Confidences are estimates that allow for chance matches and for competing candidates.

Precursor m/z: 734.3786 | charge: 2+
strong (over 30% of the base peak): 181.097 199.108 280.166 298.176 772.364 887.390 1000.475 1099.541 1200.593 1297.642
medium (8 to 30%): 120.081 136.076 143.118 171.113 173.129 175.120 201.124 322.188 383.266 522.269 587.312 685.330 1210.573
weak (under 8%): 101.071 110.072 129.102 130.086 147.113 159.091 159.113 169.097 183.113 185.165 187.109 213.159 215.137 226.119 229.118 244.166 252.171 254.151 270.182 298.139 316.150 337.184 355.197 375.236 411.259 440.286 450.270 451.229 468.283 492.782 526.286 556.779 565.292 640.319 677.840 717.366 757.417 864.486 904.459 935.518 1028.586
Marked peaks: 175.120 y(1)+ +R; 322.188 y(2)+ +F; 451.229 y(3)+ +E; 522.269 y(4)+ +A; 685.330 y(5)+ +Y; 772.364 y(6)+ +S; 887.390 y(7)+ +D; 1000.475 y(8)+ +I; 1099.541 y(9)+ +V; 1200.593 y(10)+ +T; 1297.642 y(11)+ +P; 171.113 b(2)+ +GI; 468.283 b(5)+ +PTV; 640.319 y(11)-H2O++; 450.270 b(5)-H2O+; 143.118 a(2)+; 440.286 a(5)+; 173.129 internal-TV-CO; 181.097 internal-PT-H2O; 183.113 internal-TV-H2O; 185.165 internal-VI-CO; 199.108 internal-PT; 201.124 internal-TV; 213.159 internal-VI; 229.118 internal-ID; 280.166 internal-PTV-H2O; 298.139 internal-IDS-H2O; 298.176 internal-PTV; 316.150 internal-IDS; 411.259 internal-IPTV; 526.286 internal-PTVID; 120.081 imm F; 136.076 imm Y
Candidates:
#1 GIPTVIDSYAEFR - 99%
Modified residues: none; Elemental formula: C67H102N16O21; Monoisotopic mass: 1466.7405 Da; Precursor mass error: +1.4 ppm; Share of listed intensity explained: 85%; Species: Sordaria macrospora; Residues the ladder does not order: G1-I2

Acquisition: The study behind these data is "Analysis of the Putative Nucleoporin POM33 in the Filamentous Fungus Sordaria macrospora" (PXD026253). The biological source of the sample is Sordaria macrospora. Experimental condition: material: mycelium; medium: biomalt maize medium (BMM), liquid; time: 3 days growth; extract: anti-TagRFP-T pulldown, in-gel tryptic digest. The protein sample was treated with trypsin for digestion. The instrument in this experiment was Q Exactive HF. The software merged each recognised isotope cluster into one peak at charge 1.